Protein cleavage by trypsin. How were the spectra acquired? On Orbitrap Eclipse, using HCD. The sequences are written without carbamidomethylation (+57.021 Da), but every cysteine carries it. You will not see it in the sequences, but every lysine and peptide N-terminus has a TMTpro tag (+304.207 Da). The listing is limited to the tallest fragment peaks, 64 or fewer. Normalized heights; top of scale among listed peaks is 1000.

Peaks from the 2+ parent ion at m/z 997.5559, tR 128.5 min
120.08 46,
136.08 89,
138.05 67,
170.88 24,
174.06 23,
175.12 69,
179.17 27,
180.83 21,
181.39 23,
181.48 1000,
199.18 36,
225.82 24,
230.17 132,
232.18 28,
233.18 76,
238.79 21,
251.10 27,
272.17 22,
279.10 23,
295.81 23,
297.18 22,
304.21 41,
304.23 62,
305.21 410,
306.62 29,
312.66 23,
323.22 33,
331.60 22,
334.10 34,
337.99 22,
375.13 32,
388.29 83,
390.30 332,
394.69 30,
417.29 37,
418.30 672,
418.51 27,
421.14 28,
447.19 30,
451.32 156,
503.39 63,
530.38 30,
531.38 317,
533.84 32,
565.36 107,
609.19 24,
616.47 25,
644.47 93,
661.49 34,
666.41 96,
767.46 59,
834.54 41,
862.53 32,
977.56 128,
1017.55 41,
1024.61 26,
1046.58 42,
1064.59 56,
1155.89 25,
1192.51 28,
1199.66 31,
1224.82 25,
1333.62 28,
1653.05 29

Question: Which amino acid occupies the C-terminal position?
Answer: Residue: lysine (K).

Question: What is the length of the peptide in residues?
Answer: 11 amino acid residues.

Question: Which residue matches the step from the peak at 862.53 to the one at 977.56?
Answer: The step is 115.03; aspartate (D) has residue mass 115.03 and matches it.

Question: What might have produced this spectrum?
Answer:
- LIIW(diox)DSYTTNK [90%]

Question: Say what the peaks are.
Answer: [(451.32, "y1"), (565.36, "y2"), (666.41, "y3"), (767.46, "y4"), (1017.55, "y6"), (418.30, "b1"), (531.38, "b2"), (644.47, "b3"), (862.53, "b4"), (977.56, "b5"), (1064.59, "b6"), (1333.62, "y8-NH3"), (1046.58, "b6-H2O"), (390.30, "a1"), (503.39, "a2"), (616.47, "a3"), (834.54, "a4"), (251.10, "int. SY"), (334.10, "int. W(diox)D"), (421.14, "int. W(diox)DS"), (447.19, "int. IW(diox)D"), (136.08, "immonium Y"), (305.21, "intact tag")]

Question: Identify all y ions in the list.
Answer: y1, y2, y3, y4 and y6.

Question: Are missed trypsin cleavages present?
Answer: There are none.

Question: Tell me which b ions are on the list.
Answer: b1, b2, b3, b4, b5 and b6.

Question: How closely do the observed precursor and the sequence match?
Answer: The calculated value is m/z 997.5581, and the resulting error is -2.3 ppm.